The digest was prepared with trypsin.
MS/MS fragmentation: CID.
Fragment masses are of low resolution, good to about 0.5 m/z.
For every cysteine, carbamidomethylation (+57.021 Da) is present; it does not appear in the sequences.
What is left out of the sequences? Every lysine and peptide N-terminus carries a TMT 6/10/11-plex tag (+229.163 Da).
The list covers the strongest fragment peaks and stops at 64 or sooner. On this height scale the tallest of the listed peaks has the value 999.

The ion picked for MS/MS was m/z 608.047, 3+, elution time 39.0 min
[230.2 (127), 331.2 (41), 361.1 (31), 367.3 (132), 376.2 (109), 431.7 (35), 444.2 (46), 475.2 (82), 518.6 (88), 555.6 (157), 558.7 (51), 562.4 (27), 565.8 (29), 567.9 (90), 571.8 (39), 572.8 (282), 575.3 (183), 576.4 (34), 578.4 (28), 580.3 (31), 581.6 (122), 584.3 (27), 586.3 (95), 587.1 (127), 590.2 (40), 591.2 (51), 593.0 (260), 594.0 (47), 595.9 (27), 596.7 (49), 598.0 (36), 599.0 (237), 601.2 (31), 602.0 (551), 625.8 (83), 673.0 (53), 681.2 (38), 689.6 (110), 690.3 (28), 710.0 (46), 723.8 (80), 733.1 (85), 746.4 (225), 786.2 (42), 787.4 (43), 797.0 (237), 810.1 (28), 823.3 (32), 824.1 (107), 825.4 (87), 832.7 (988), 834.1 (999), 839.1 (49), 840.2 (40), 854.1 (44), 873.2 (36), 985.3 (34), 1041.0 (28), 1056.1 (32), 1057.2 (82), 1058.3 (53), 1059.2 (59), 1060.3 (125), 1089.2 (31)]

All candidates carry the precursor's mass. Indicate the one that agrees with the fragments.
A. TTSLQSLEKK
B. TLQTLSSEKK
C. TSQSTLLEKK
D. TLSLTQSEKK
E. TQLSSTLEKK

B

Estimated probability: 0.99
Peaks accounted for: b1+ at 331.2 | y2++ at 367.3 | y1+ at 376.2 | b2+ at 444.2 | y4++ at 475.2 | y5++ at 518.6 | y6++ at 575.3 | prec-H2O+++ at 602.0 | y7++ at 625.8 | b9++ at 723.8 | y9++ at 746.4